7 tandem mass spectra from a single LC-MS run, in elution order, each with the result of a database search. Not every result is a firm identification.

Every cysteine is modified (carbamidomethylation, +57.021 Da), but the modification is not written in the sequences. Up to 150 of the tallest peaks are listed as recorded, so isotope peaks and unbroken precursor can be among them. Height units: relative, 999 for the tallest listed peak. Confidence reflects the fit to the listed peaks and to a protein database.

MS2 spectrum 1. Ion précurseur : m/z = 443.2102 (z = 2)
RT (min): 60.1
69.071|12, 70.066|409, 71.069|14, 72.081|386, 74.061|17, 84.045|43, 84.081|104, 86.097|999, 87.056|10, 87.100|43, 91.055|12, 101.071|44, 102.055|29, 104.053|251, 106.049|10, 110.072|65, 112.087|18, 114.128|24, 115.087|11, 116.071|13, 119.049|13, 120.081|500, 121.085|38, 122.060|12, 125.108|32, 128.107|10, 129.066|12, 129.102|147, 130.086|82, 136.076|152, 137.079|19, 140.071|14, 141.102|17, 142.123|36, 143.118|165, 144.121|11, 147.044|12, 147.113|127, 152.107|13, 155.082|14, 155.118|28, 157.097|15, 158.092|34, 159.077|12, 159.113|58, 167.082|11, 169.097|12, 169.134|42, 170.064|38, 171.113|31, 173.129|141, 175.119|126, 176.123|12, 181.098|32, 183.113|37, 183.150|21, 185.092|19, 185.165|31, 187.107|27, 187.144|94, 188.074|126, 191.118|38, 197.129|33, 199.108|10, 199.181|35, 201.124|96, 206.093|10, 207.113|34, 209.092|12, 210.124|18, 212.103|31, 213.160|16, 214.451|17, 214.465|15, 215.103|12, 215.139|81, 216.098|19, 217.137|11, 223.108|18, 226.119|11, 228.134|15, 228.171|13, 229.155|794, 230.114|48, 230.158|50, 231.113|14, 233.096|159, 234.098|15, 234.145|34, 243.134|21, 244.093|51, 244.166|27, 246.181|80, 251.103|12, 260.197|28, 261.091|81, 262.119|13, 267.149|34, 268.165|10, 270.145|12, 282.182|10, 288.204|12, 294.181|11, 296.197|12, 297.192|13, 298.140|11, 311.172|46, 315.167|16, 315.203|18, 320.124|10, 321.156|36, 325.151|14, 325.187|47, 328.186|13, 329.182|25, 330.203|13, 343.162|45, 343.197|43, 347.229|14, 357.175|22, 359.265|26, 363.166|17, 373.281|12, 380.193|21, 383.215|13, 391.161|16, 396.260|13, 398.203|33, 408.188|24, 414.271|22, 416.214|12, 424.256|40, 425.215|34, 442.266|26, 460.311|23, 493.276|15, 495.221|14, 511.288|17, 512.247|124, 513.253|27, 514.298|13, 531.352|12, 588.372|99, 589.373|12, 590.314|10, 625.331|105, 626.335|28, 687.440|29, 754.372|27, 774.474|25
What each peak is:
y1 +R	175.119
y3 +SY	425.215
y4 +S	512.247
y5 +I	625.331
y6 +E	754.372
b2 +ME	261.091
y1-NH3	158.092
y2-NH3	321.156
y3-NH3	408.188
y4-NH3	495.221
a2	233.096
E-H2O immonium	84.045
L/I immonium	86.097
E immonium	102.055
M immonium	104.053
R-NH3 immonium	112.087
Y immonium	136.076
L/I immonium 13C	87.100
Y immonium 13C	137.079
y1 13C	176.123
a2 13C	234.098
y4 13C	513.253
y5 13C	626.335
Top candidate: MEISSYR
Match confidence: leaning, 70%
Other contenders: another sequence or form [doubtful, 30%]

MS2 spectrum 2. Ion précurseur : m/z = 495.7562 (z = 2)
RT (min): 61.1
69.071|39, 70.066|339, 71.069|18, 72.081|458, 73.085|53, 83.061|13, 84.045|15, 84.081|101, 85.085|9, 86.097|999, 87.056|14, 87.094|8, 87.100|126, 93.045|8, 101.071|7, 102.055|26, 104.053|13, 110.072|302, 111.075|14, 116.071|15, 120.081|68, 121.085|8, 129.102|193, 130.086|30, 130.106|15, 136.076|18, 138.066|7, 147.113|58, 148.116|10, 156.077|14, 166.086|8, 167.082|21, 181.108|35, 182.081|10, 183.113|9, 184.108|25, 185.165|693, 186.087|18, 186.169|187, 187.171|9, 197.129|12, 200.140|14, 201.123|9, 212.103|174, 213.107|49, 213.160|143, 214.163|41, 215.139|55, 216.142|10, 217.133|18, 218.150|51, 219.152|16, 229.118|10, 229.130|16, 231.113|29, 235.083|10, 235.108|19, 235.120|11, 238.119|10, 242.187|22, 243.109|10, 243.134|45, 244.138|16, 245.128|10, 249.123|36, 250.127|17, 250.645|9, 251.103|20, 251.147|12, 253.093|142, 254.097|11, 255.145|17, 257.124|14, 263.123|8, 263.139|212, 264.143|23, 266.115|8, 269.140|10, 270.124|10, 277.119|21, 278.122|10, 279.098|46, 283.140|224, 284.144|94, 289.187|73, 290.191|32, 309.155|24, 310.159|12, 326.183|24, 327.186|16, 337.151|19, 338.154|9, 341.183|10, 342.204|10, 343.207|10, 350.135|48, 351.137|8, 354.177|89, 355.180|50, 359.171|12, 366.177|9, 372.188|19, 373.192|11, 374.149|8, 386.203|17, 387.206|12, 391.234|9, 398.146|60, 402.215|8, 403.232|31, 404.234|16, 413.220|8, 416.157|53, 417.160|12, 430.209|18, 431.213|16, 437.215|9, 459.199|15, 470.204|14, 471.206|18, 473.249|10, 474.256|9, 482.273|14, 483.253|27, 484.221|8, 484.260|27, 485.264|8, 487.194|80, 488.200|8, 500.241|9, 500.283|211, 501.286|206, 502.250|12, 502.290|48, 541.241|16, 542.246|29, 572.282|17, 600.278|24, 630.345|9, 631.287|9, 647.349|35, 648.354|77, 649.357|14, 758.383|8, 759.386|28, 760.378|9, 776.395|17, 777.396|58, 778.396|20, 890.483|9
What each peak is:
y1 +F	166.086
y2 +P	263.139
y3 +K	391.234
b2 +HD	253.093
b3 +Y	416.157
b4 +A	487.194
b5 +L	600.278
b7++ +KP	413.220
y2-H2O	245.128
b2-H2O	235.083
b3-H2O	398.146
a4	459.199
a5	572.282
DYA internal	350.135
P immonium	70.066
K-NH3 immonium	84.081
L/I immonium	86.097
H immonium	110.072
F immonium	120.081
Y immonium	136.076
P immonium 13C	71.069
K-NH3 immonium 13C	85.085
L/I immonium 13C	87.100
H immonium 13C	111.075
F immonium 13C	121.085
b2 13C	254.097
y2 13C	264.143
DYA internal 13C	351.137
b3 13C	417.160
b4 13C	488.200
Top candidate: HDYALKPF
Match confidence: tentative, 40%
Other contenders: another sequence or form [tentative, 60%]

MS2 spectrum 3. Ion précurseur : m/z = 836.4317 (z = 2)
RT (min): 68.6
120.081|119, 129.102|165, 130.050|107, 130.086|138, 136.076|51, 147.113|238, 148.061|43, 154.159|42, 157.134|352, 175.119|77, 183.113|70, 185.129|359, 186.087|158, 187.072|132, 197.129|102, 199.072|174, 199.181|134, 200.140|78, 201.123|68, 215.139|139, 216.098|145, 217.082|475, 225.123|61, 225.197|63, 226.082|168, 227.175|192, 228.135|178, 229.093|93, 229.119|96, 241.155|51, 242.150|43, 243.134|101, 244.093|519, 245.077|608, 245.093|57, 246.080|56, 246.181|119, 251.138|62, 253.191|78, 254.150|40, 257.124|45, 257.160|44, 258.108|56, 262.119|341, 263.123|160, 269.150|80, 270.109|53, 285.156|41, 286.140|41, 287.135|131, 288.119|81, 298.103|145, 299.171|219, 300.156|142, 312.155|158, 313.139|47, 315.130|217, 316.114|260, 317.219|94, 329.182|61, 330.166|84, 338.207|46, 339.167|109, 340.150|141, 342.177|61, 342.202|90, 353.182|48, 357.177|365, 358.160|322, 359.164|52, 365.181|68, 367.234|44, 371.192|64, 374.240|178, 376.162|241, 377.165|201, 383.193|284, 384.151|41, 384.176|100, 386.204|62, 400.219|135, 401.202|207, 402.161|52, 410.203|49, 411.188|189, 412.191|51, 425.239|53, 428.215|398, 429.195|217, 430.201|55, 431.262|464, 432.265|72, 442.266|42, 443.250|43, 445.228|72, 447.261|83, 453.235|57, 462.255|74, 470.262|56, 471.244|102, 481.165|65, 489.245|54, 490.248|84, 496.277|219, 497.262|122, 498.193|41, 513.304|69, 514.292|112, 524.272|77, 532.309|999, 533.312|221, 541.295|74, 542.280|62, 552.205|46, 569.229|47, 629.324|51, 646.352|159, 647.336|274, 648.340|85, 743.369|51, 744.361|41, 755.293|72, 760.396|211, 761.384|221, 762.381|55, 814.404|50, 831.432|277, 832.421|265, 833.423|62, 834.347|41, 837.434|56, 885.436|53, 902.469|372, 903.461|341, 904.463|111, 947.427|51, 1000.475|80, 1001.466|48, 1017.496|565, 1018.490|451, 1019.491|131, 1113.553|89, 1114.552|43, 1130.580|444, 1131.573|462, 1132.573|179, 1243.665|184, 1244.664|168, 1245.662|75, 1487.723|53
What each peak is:
y1 +K	147.113
y2 +V	246.181
y3 +A	317.219
y4 +G	374.240
y5 +G	431.262
y6 +T	532.309
y7 +N	646.352
y8 +N	760.396
y9 +A	831.432
y10 +A	902.469
y11 +D	1017.496
y12 +L	1130.580
y13 +I	1243.665
y15 +N[+0.9840]E	1487.723
b2 +LA	185.129
b3 +N[+0.9840]	300.156
b4 +E	429.195
b5 +I	542.280
y1-H2O	129.102
y1-NH3	130.086
y7-NH3	629.324
y8-NH3	743.369
y9-NH3	814.404
y10-NH3	885.436
y11-NH3	1000.475
y12-NH3	1113.553
b4-H2O	411.188
b5-H2O	524.272
a2	157.134
a4	401.202
GGA internal	186.087
TGG internal	216.098
GAV internal	228.135
AAN internal	257.124
DAA internal	258.108
GGAV internal	285.156
TGGA internal	287.135
AN[+0.9840]E-H2O internal	298.103
AN[+0.9840]E internal	316.114
N[+0.9840]EI-H2O internal	340.150
ILD internal	342.202
N[+0.9840]EI internal	358.160
LDAA internal	371.192
N[+0.9840]EIL internal	471.244
N[+0.9840]EI internal 13C	359.164
b4-H2O 13C	412.191
b4 13C	430.201
y5 13C	432.265
y6 13C	533.312
y12-NH3 13C	1114.552
y13 13C	1244.664
y13 13C2	1245.662
Top candidate: LAN[+0.9840]EILDAANNTGGAVK
Match confidence: fairly confident, 95%
Other contenders: none
Explained intensity: 43%; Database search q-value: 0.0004; From protein: Small ribosomal subunit protein uS7 (rpsG, P66615); Species: Staphylococcus aureus; Order not fixed by the main ion series: L1-A2

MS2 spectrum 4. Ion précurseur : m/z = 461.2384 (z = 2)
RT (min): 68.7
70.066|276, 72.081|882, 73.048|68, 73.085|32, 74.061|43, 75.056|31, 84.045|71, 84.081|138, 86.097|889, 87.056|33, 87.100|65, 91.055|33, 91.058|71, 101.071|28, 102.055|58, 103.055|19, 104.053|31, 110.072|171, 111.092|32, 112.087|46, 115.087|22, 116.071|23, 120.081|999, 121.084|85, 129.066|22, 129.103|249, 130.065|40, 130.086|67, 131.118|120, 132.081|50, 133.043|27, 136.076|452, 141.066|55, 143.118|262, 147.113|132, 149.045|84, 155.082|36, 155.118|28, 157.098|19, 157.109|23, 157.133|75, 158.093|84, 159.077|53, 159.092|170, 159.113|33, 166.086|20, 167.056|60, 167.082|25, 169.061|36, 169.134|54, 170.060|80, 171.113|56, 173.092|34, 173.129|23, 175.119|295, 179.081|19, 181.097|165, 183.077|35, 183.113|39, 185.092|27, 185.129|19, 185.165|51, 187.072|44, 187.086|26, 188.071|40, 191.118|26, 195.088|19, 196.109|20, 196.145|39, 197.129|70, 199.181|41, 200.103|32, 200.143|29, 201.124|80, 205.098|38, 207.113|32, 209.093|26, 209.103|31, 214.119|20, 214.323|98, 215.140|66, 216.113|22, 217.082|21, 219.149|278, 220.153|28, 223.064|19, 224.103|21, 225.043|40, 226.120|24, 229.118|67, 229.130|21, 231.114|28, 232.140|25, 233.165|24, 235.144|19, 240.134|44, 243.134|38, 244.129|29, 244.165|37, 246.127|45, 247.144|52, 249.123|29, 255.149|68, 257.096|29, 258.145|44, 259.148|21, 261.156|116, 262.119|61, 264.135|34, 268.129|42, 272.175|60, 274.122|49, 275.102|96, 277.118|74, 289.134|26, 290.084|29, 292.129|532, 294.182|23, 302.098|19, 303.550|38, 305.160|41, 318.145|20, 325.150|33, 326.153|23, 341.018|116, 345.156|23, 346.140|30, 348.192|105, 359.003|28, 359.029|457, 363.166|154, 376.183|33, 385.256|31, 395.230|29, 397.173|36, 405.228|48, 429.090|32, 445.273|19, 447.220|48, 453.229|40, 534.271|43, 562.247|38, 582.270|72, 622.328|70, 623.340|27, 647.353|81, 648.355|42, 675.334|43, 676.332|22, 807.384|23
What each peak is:
y1 +K	147.113
y2 +N	261.156
y3 +D	376.183
y4 +A	447.220
y5 +D	562.247
y6 +L	675.334
b2 +FV	247.144
y1-H2O	129.103
y1-NH3	130.086
y2-NH3	244.129
a2	219.149
DAD internal	302.098
V immonium	72.081
K-NH3 immonium	84.081
L/I immonium	86.097
N immonium	87.056
F immonium	120.081
V immonium 13C	73.085
L/I immonium 13C	87.100
F immonium 13C	121.084
a2 13C	220.153
y6 13C	676.332
Top candidate: FVLDADNK
Match confidence: fairly confident, 85%
Other contenders: another sequence or form [doubtful, 15%]
Explained intensity: 35%; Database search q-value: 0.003; Order not fixed by the main ion series: F1-V2

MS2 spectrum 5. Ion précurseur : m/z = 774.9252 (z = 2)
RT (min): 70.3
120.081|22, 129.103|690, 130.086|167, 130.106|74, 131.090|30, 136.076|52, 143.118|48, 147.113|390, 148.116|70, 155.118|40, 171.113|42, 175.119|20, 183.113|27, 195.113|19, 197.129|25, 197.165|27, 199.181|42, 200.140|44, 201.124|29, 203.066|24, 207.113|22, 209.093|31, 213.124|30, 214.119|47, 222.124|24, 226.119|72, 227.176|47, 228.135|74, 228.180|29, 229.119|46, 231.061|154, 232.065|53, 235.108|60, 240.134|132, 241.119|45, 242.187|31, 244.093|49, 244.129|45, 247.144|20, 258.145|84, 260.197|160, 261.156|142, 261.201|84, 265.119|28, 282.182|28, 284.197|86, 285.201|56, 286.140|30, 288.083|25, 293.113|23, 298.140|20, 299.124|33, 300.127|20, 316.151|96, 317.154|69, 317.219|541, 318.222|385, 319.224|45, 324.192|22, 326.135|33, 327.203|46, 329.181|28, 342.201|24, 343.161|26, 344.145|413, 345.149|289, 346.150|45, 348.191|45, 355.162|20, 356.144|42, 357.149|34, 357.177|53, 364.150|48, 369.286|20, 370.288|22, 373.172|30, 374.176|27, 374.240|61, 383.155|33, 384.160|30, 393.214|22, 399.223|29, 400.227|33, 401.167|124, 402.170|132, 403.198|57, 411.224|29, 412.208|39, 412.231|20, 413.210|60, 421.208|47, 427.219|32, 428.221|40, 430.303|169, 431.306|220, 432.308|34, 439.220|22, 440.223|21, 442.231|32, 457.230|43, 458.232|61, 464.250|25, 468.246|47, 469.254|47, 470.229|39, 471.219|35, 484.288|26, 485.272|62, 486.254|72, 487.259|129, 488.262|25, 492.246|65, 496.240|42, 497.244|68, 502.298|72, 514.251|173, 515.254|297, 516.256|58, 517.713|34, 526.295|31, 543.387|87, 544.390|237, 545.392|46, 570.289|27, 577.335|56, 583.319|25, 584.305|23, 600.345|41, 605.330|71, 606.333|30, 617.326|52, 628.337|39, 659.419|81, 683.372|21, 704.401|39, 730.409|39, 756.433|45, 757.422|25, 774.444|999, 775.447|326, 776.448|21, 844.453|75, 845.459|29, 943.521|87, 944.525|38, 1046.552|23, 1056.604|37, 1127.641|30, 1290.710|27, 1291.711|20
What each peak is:
y1 +K	147.113
y2 +N	261.156
y3 +L	374.240
y4 +Q	502.298
y5 +D	617.326
y6 +L	730.409
y7 +N	844.453
y8 +V	943.521
y9 +I	1056.604
y10 +A	1127.641
y11 +Y	1290.710
b2 +KE	258.145
b3 +Y	421.208
b4 +A	492.246
b5 +I	605.330
b6 +V	704.401
b9 +NLD	1046.552
y1-H2O	129.103
y1-NH3	130.086
y2-NH3	244.129
y4-H2O	484.288
y4-NH3	485.272
b2-H2O	240.134
b2-NH3	241.119
b3-H2O	403.198
a3	393.214
a4	464.250
a5	577.335
AIV internal	284.197
IVN internal	327.203
NLD internal	343.161
YAI internal	348.191
LDQ internal	357.177
EYA internal	364.150
VNLD internal	442.231
NLDQ internal	471.219
Y immonium	136.076
y1-H2O 13C	130.106
y1-NH3 13C	131.090
y1 13C	148.116
b5 13C	606.333
y7 13C	845.459
y8 13C	944.525
y11 13C	1291.711
Top candidate: KEYAIVNLDQLNK selected as M+1
Match confidence: confident, 99%
Other contenders: none
Explained intensity: 29%; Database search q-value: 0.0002; From protein: Large ribosomal subunit protein uL15 (rplO, P0A0F5); Species: Staphylococcus aureus; Order not fixed by the main ion series: K1-E2

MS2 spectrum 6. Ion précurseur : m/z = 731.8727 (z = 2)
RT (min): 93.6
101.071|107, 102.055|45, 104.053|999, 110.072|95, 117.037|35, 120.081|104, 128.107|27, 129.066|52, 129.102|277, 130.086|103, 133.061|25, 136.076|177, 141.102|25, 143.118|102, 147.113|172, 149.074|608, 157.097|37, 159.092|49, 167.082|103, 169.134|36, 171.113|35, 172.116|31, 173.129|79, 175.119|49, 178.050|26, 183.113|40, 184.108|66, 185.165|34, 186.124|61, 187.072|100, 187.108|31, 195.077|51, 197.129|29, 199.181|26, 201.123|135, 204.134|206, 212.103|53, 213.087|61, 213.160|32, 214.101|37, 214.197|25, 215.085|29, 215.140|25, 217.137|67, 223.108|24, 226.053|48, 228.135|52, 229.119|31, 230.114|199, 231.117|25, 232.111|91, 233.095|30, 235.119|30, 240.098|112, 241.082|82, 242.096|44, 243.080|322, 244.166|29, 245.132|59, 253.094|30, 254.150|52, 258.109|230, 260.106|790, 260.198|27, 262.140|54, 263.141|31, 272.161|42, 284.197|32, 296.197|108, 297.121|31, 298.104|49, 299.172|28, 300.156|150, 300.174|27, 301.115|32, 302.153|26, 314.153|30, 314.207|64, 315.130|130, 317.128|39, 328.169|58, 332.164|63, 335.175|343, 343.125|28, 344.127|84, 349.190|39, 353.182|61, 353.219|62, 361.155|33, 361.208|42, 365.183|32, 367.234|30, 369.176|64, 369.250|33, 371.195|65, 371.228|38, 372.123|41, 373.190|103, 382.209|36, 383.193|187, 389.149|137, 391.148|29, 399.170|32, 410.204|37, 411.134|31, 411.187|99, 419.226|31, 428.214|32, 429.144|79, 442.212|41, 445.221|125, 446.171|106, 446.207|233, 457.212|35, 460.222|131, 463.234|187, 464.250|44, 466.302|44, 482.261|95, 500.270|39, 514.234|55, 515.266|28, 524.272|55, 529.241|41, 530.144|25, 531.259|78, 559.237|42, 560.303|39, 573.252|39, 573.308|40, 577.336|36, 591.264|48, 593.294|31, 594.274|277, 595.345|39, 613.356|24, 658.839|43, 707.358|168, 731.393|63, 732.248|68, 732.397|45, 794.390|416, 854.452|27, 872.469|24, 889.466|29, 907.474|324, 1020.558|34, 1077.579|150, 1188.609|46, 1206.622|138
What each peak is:
y1 +K	147.113
y2 +L	260.198
y5 +NDA	560.303
y8 +QAI	872.469
b2 +QM	260.106
b3 +T	361.155
b5 +MV	591.264
y1-H2O	129.102
y1-NH3	130.086
y3-NH3	314.207
y12-H2O++	658.839
b2-H2O	242.096
b2-NH3	243.080
b3-NH3	344.127
b5-H2O	573.252
a1	101.071
a2	232.111
VQA internal	299.172
DAL internal	300.156
NDA internal	301.115
TMV-H2O internal	314.153
TMV internal	332.164
TMVQ internal	460.222
M immonium	104.053
Top candidate: QMTMVQAINDALK
Match confidence: doubtful, 35%
Other contenders: another sequence or form [leaning, 65%]

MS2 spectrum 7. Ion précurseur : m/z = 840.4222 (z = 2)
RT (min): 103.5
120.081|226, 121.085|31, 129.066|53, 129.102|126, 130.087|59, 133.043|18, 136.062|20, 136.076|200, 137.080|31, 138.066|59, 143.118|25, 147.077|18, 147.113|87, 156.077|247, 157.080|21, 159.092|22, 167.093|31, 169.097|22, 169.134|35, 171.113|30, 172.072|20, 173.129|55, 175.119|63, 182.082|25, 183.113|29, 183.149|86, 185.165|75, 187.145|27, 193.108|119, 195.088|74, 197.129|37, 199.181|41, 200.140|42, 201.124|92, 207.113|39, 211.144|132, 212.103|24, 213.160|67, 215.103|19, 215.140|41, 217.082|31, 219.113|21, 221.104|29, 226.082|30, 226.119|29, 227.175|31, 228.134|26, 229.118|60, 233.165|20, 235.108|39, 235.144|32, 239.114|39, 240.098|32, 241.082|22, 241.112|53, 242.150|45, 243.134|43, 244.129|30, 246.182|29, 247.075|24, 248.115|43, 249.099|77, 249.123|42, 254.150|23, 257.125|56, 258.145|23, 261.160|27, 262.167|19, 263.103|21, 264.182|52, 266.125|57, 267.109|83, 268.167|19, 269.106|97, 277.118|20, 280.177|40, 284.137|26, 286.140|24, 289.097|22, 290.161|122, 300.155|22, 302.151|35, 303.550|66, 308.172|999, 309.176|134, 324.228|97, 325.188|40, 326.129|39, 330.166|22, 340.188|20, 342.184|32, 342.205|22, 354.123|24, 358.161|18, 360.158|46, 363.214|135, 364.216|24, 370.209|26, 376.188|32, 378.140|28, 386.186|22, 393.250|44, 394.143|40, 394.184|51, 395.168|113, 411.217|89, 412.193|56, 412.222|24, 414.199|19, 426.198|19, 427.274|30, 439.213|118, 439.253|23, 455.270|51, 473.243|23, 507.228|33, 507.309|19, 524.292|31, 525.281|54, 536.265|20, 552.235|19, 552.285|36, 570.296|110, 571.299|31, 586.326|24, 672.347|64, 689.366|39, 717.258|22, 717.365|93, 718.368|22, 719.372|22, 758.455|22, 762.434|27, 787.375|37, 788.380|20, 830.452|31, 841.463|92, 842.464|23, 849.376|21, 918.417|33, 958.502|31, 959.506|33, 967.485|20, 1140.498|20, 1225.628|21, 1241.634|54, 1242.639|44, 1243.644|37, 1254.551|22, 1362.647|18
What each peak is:
y1 +H	156.077
y2 +Q	284.137
y3 +Q	412.193
y4 +I	525.281
y5 +F	672.347
y6 +D	787.375
y7 +M	918.417
y10 +PLL	1241.634
b2 +LG	171.113
b3 +H	308.172
b4 +M	439.213
b5 +P	536.265
b7 +LL	762.434
y1-H2O	138.066
y2-H2O	266.125
y2-NH3	267.109
y3-H2O	394.184
y3-NH3	395.168
b3-H2O	290.161
a2	143.118
a3	280.177
a4	411.217
PLL internal	324.228
GHM internal	326.129
MPL internal	342.184
LMD internal	360.158
IQQ internal	370.209
DFI internal	376.188
MDF internal	394.143
MPLL internal	455.270
LLMD internal	473.243
LMDF internal	507.228
PLLMD internal	570.296
PLLMDF internal	717.365
F immonium	120.081
F immonium 13C	121.085
y1 13C	157.080
b3 13C	309.176
a4 13C	412.222
PLLMD internal 13C	571.299
PLLMDF internal 13C	718.368
y6 13C	788.380
y10 13C	1242.639
y10 13C2	1243.644
Top candidate: LGHMPLLMDFIQQH
Match confidence: confident, 99%
Other contenders: none
Explained intensity: 46%; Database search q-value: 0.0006; Order not fixed by the main ion series: L1-G2

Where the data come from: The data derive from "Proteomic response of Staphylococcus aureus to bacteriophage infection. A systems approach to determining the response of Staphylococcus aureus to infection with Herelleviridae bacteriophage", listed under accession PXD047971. Organism of origin: Staphylococcus aureus. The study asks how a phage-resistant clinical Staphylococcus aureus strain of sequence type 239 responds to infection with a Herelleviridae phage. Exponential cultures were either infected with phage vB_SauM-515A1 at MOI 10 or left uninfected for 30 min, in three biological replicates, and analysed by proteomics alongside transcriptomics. Recorded for this sample: strain: SA191REV (sequence type 239); material: cells; medium: LB. The enzyme used for digestion was trypsin. Which instrument? Q Exactive HF.